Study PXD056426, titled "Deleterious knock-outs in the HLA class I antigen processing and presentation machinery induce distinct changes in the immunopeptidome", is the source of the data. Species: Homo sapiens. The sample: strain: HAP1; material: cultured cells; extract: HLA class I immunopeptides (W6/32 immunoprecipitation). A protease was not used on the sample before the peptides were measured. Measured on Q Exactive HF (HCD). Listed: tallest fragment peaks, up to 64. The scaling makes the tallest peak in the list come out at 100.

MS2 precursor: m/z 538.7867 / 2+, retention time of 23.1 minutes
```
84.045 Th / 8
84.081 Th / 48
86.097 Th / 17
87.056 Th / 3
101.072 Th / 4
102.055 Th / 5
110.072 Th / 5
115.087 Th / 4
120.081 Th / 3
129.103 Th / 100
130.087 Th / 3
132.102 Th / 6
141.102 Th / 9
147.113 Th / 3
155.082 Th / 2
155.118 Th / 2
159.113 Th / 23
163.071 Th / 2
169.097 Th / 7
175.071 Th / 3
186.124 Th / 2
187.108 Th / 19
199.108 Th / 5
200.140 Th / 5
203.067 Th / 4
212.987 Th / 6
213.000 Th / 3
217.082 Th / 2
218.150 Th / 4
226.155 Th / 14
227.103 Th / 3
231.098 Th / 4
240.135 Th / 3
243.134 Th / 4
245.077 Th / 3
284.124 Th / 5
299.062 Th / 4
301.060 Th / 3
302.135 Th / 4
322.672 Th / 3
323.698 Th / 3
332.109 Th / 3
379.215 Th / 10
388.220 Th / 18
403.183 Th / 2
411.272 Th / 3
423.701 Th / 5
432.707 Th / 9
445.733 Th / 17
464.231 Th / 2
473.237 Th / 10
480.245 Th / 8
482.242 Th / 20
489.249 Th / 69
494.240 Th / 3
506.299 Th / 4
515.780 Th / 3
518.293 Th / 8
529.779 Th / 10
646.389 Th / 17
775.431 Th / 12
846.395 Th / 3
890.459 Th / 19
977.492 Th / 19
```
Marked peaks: 84.05 [immonium E-H2O], 84.08 [immonium K-NH3], 86.10 [immonium L/I], 102.06 [immonium E], 132.10 [y1], 159.11 [a2], 169.10 [b2-H2O], 175.07 [SD-CO internal], 187.11 [b2], 203.07 [SD internal], 217.08 [DE-CO internal], 231.10 [TE internal], 243.13 [y2-H2O], 245.08 [DE internal], 284.12 [b3-H2O], 302.14 [b3], 323.70 [y5 2+], 332.11 [SDE internal], 379.22 [y6-H2O 2+], 388.22 [y6 2+], 445.73 [y7 2+], 464.23 [b8-H2O 2+], 473.24 [b8 2+], 480.25 [y8-H2O 2+], 489.25 [y8 2+], 518.29 [y4], 529.78 [parent-H2O 2+], 646.39 [y5], 775.43 [y6], 890.46 [y7], 977.49 [y8]
Best hit: VSDEKRTEL (near certain)
Calculated mass: 1075.5510 Da
Mass error: +7.3 ppm
Intensity explained: 61%
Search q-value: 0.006
Species: Homo sapiens
Neutral mass: 1075.559 Da